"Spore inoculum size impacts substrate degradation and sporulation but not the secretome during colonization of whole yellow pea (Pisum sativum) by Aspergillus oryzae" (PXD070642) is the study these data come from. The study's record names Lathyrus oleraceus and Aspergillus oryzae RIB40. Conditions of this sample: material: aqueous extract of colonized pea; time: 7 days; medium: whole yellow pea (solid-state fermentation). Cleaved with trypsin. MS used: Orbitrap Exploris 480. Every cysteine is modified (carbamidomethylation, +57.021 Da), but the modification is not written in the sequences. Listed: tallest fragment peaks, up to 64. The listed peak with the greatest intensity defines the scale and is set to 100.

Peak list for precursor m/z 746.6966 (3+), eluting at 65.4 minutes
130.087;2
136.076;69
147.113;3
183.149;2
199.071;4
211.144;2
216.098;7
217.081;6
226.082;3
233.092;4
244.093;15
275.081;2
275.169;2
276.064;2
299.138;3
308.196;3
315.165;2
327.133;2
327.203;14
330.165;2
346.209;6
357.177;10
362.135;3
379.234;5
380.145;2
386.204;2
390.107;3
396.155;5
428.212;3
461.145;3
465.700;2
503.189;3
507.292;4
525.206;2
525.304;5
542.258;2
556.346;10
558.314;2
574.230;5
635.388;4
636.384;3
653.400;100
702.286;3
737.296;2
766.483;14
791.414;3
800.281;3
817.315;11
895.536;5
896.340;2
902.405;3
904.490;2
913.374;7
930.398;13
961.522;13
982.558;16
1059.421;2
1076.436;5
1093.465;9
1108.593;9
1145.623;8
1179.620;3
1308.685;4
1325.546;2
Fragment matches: 130.087 = y1-NH3 | 136.076 = imm(Y) | 147.113 = y1 | 183.149 = LP-CO internal | 199.071 = SE-H2O internal | 211.144 = LP internal | 216.098 = a2 | 217.081 = SE internal | 226.082 = b2-H2O | 244.093 = b2 | 275.081 = NC internal | 275.169 = y2 | 276.064 = CD internal | 299.138 = YY-CO internal | 308.196 = LPP internal | 327.133 = YY internal | 327.203 = y6^2 | 330.165 = SEL internal | 346.209 = y3 | 357.177 = b3 | 362.135 = YSE-H2O internal | 379.234 = PPLA internal | 380.145 = YSE internal | 390.107 = NCD internal | 428.212 = b4 | 461.145 = ANCD internal | 503.189 = NCDI internal | 507.292 = PPLAQ internal | 542.258 = b5 | 556.346 = y5 | 653.400 = y6 | 702.286 = b6 | 766.483 = y7 | 800.281 = b7-NH3 | 817.315 = b7 | 902.405 = a8 | 913.374 = b8-NH3 | 930.398 = b8 | 982.558 = y9 | 1076.436 = b9-NH3 | 1093.465 = b9 | 1145.623 = y10 | 1308.685 = y11 | 1325.546 = b11-H2O
Leading candidate: NEIANCDIYYSELPPLAQK [near certain]
Mods: only the fixed ones
Matched intensity: 84%
Bonds covered: 15 of 18
From protein: Neutral protease 2 (AO090010000493, P46076)
Position in protein: 273-291
Organism: Aspergillus oryzae
Precursor neutral mass: 2237.068 Da
Order not fixed by the main ion series: N1-E2, S11-E12, P15-L16
Apparently also in the isolation window: LSNAFGLEDLSVTK/2 at m/z 747.40, with 315.165 = b3 | 386.204 = b4 | 791.414 = y7 | 961.522 = y9 | 1108.593 = y10 | 1179.620 = y11